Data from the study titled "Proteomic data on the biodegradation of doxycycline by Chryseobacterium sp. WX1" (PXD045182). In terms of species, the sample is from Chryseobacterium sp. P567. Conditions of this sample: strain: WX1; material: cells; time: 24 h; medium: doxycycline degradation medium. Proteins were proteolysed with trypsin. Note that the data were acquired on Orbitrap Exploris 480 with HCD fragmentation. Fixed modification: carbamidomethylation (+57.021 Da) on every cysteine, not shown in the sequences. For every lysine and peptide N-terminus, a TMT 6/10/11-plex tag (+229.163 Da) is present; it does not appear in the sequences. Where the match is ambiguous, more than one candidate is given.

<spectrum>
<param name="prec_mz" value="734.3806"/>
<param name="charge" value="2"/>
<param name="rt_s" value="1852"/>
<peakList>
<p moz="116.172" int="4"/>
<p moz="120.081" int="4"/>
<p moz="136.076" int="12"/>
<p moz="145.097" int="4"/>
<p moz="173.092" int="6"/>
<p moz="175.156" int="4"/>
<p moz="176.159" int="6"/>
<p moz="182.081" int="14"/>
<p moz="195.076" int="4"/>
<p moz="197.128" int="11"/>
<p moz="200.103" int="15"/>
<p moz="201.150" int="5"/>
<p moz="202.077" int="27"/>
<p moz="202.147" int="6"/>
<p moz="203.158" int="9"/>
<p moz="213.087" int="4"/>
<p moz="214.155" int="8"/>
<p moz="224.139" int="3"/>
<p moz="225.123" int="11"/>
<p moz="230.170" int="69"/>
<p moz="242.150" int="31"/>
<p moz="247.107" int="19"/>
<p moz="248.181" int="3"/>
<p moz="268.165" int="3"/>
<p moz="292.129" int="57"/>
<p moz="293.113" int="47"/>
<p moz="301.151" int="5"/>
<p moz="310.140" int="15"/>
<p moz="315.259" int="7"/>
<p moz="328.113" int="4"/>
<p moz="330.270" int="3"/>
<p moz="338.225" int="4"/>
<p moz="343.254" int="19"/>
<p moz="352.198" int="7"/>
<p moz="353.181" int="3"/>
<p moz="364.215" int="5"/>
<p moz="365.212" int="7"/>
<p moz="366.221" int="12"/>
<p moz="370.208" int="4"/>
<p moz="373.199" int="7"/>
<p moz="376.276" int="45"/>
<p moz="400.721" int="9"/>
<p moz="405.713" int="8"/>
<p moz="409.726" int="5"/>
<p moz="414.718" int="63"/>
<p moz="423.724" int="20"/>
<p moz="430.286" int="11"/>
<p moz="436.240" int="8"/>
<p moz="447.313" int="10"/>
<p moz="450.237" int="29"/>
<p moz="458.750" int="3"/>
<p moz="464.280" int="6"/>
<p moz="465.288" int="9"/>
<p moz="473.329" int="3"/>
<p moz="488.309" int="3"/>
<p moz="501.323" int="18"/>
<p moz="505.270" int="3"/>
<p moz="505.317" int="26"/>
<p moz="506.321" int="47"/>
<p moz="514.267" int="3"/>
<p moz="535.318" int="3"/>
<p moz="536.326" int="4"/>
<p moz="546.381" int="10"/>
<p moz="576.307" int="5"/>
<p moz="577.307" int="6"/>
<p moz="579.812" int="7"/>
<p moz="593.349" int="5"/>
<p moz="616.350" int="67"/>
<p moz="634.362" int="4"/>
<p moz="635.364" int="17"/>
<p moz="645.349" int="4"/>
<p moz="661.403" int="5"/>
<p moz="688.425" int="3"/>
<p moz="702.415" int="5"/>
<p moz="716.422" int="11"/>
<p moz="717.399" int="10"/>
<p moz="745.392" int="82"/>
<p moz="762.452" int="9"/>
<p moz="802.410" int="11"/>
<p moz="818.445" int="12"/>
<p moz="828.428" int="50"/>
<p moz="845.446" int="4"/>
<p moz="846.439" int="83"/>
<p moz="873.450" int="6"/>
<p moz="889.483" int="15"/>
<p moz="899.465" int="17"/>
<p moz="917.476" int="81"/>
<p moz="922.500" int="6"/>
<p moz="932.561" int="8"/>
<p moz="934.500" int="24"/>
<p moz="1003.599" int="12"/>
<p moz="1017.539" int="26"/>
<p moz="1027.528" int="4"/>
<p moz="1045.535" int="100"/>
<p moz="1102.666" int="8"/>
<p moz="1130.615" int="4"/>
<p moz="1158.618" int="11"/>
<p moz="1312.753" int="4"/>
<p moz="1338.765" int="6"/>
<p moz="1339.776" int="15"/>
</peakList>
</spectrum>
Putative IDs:
  ISADETAQLQY, probability 99%
Modified residues: only the fixed ones
Monoisotopic mass: 1466.7456 Da
Precursor mass error: +0.7 ppm
Intensity explained: 57%
Specificity: one end was not made by the enzyme
Order not shown by the fragments: none
Fragment assignments: 136.076 -> Y immonium; 145.097 -> int TA-CO; 173.092 -> int TA; 182.081 -> y1; 200.103 -> int AQ; 214.155 -> int QL-CO; 230.170 -> cleaved tag; 242.150 -> int QL; 292.129 -> y2-H2O; 293.113 -> y2-NH3; 301.151 -> int TAQ; 310.140 -> y2; 315.259 -> a1; 343.254 -> b1; 370.208 -> int QLQ; 430.286 -> b2; 473.329 -> a3; 501.323 -> b3; 616.350 -> b4; 717.399 -> a5; 745.392 -> b5; 818.445 -> a6; 828.428 -> b6-H2O; 846.439 -> b6; 889.483 -> a7; 899.465 -> b7-H2O; 917.476 -> b7; 1017.539 -> a8; 1027.528 -> b8-H2O; 1045.535 -> b8; 1158.618 -> b9